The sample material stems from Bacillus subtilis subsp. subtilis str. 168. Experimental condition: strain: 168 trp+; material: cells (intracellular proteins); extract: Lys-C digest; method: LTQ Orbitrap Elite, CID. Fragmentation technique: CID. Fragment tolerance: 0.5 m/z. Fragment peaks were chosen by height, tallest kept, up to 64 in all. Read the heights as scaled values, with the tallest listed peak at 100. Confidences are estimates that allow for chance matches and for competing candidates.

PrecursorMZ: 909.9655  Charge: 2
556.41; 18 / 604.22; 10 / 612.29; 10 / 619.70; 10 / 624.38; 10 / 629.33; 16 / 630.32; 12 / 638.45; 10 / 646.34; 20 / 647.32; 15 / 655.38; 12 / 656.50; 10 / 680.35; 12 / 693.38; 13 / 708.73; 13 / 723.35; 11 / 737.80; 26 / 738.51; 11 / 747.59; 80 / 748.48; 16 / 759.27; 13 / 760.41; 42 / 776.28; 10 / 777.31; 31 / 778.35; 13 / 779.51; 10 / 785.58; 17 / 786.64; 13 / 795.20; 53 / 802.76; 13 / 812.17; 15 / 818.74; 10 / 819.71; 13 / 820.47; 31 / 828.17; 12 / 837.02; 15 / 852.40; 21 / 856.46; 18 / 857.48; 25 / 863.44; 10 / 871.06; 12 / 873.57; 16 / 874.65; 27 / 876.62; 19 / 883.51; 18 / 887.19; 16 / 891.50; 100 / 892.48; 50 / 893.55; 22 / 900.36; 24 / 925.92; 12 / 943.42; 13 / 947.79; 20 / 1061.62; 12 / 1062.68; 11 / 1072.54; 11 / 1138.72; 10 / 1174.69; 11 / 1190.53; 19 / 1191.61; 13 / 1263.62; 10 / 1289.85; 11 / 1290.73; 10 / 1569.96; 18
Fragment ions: y6 (747.59), y7 (876.62), y8 (947.79), y9 (1061.62), y10 (1190.53), y11 (1289.85), y13(2+) (738.51), y14(2+) (795.20), b6 (629.33), b9 (943.42), b10 (1072.54), y6 isotope (748.48), y10 isotope (1191.61), y11 isotope (1290.73)
Leading candidate: TEIGEVENAEPYIRAK
How sure: very high
Modifications: none
Chemical formula: C79H127N21O28
Calculated monoisotopic mass: 1817.9159 Da
Precursor error: +0.3 ppm
Share of listed intensity explained: 25%
From protein: Citrate synthase 2 (citZ, P39120)
Protein positions: 230-245
Precursor neutral mass: 1817.916 Da
Specificity: one end was not made by the enzyme
Order not shown by the fragments: T1-E2, G4-E5, P11-K16